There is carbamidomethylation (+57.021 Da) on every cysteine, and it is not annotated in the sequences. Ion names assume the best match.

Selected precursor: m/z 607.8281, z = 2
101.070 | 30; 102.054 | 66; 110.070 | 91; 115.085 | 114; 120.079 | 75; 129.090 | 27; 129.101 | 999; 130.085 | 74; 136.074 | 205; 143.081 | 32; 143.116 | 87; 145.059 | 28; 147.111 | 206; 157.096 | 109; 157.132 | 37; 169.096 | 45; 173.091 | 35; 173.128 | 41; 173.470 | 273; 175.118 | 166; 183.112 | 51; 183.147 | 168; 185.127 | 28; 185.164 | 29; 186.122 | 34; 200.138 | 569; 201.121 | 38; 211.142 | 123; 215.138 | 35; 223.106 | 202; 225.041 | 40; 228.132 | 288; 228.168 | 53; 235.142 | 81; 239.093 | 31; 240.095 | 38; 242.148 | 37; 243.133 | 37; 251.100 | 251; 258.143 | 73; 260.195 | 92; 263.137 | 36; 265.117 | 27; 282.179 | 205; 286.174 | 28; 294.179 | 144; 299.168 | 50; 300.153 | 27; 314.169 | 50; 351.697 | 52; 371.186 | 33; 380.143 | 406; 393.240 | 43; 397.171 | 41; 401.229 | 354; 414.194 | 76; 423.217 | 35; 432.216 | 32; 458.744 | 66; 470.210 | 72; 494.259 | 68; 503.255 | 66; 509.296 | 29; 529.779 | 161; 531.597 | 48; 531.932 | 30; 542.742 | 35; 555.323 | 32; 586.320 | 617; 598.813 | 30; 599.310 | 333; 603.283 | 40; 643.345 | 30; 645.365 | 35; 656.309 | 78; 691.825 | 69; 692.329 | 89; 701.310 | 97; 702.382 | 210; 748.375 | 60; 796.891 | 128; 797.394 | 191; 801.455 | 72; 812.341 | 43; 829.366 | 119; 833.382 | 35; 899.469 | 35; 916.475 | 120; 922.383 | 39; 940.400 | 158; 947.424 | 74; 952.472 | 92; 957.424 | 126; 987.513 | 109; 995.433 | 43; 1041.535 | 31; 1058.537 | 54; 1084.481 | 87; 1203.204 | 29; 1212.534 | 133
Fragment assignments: 102.054 E immonium | 129.101 a(1) | 157.096 b(1) | 175.118 y(1) | 200.138 a(2) | 228.132 b(2) | 299.168 b(3) | 300.153 int. ADI | 371.186 int. AADI | 401.229 y(8) 2+ | 414.194 b(4) | 458.744 y(9) 2+ | 494.259 y(10) 2+ | 503.255 y(5) | 529.779 y(11) 2+ | 598.813 parent-H2O 2+ | 599.310 parent-NH3 2+ | 801.455 y(8) | 916.475 y(9) | 987.513 y(10) | 1041.535 y(11)-NH3
Peptide call: [Carbamyl]-LAADIGKGAAER
Posterior probability: 75%
Observed mass: 1213.642 Da

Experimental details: organism=Labeo rohita. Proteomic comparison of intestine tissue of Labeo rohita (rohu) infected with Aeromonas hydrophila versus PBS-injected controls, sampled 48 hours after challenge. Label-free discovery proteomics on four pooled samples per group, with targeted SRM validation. Experimental condition: material: intestine tissue; treatment: vehicle (PBS injection); time: 48 hours post infection. The digestion used trypsin. The instrument in this experiment was Orbitrap Fusion; ions were fragmented by HCD.